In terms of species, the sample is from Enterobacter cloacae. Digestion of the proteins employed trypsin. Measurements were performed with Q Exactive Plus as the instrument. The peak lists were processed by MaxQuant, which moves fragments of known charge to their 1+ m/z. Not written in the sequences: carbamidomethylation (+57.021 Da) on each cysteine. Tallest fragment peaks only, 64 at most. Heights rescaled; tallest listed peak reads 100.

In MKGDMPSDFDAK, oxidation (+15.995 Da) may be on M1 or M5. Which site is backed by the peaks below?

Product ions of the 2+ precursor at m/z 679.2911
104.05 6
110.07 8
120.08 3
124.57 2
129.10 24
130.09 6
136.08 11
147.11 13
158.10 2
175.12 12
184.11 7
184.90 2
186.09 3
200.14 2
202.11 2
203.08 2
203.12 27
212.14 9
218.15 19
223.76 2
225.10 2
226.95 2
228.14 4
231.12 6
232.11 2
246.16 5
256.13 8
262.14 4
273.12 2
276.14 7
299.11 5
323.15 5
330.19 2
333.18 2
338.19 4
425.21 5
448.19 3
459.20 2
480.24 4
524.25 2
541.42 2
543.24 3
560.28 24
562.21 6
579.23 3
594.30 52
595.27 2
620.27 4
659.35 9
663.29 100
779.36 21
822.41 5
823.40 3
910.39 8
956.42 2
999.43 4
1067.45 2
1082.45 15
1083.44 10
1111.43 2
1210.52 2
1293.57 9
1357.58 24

The site of modification is M1; the peptide is M[Oxidation]KGDMPSDFDAK. Putting the modification on M1 matches b2 at 276.14, y8 at 910.39 and y10 at 1082.45; putting it on M5 does not.

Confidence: 99%
Assigned peaks: [(147.11, "y1"), (218.15, "y2"), (333.18, "y3"), (480.24, "y4"), (595.27, "y5"), (779.36, "y7"), (910.39, "y8"), (1082.45, "y10"), (276.14, "b2"), (448.19, "b4"), (579.23, "b5"), (129.10, "y1-H2O"), (130.09, "y1-NH3"), (200.14, "y2-H2O"), (212.14, "b2-CH4SO"), (562.21, "b10-NH3++"), (1357.58, "prec"), (104.05, "Imm-M"), (120.08, "Imm-F")]